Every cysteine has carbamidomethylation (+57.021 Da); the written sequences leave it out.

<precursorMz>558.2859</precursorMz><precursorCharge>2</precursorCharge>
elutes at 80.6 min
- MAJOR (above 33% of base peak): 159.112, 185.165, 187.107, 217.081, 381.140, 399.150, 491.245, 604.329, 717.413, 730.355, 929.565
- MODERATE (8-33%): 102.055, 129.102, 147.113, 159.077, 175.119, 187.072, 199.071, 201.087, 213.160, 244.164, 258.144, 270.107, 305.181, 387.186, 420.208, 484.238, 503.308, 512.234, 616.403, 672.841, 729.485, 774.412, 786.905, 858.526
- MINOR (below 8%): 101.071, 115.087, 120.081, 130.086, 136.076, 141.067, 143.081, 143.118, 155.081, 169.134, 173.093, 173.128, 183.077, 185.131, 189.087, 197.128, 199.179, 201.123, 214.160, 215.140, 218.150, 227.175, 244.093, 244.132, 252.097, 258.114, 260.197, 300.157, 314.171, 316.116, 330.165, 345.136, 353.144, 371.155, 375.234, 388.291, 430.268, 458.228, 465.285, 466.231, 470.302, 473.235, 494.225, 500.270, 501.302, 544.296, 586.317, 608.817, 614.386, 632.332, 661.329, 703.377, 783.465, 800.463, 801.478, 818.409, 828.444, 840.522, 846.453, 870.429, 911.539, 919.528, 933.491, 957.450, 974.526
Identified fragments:
101.071: imm(Q)
102.055: imm(E)
129.102: y1-H2O+
130.086: y1-NH3+
147.113: y1+
155.081: a2+
183.077: b2+
201.123: y2-NH3+
218.150: y2+
252.097: b3-H2O+
270.107: b3+
300.157: internal IAD
305.181: y3+
330.165: internal SEI
371.155: a4+
381.140: b4-H2O+
387.186: internal IADS
399.150: b4+
420.208: y4+
473.235: y5-H2O+
484.238: a5+
491.245: y5+
494.225: b5-H2O+
512.234: b5+
586.317: y6-H2O+
604.329: y6+
717.413: y7+
828.444: y8-H2O+
846.453: y8+
933.491: y9+
Sequences that fit: {"(pyro)-QASEIIADSAK": "almost certain, 99%"}
Mods: cyclisation to pyroglutamate on the N-terminus
Chemical formula: C47H78N12O19
Precursor mass error: +5.9 ppm
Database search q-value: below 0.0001
Order not shown by the fragments: Q1-A2

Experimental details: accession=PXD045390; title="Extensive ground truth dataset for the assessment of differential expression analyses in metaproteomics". Protease: trypsin. Recorded with HCD fragmentation (instrument: Orbitrap Exploris 480).